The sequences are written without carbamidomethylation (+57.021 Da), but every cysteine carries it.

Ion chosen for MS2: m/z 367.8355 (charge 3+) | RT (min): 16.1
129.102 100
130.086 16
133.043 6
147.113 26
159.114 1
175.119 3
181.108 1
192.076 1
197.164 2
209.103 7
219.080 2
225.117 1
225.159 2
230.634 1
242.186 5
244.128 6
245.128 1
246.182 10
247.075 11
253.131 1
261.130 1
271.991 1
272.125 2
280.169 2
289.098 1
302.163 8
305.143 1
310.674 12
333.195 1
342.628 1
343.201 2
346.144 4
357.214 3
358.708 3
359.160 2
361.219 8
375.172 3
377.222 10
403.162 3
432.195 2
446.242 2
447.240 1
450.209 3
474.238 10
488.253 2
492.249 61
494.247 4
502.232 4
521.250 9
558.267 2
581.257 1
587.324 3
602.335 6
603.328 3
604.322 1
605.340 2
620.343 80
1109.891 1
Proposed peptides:
  AHPGSMCSVR | probable
Precursor error: -0.8 ppm; Explained intensity: 9%; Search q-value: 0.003; Protein's organism: Dicentrarchus labrax; Precursor neutral mass: 1100.485 Da
Annotated peaks:
129.102 100 ?
130.086 16 ?
133.043 6 imm C(cam)
147.113 26 ?
159.114 1 ?
175.119 3 y1
181.108 1 a2
192.076 1 ?
197.164 2 ?
209.103 7 b2
219.080 2 ?
225.117 1 ?
225.159 2 ?
230.634 1 ?
242.186 5 ?
244.128 6 ?
245.128 1 ?
246.182 10 ?
247.075 11 ?
253.131 1 ?
261.130 1 y4^2+
271.991 1 ?
272.125 2 ?
280.169 2 ?
289.098 1 ?
302.163 8 ?
305.143 1 ?
310.674 12 ?
333.195 1 ?
342.628 1 ?
343.201 2 ?
346.144 4 ?
357.214 3 ?
358.708 3 ?
359.160 2 ?
361.219 8 y3
375.172 3 ?
377.222 10 ?
403.162 3 ?
432.195 2 b5-H2O
446.242 2 ?
447.240 1 ?
450.209 3 b5
474.238 10 ?
488.253 2 ?
492.249 61 ?
494.247 4 ?
502.232 4 ?
521.250 9 y4
558.267 2 ?
581.257 1 ?
587.324 3 ?
602.335 6 ?
603.328 3 ?
604.322 1 ?
605.340 2 ?
620.343 80 ?
1109.891 1 ?

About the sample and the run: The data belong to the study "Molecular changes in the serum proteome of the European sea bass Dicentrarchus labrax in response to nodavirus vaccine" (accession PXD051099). The analysed material came from Dicentrarchus labrax. The sample: material: blood serum. Protease: trypsin. Recorded on Orbitrap Exploris 480.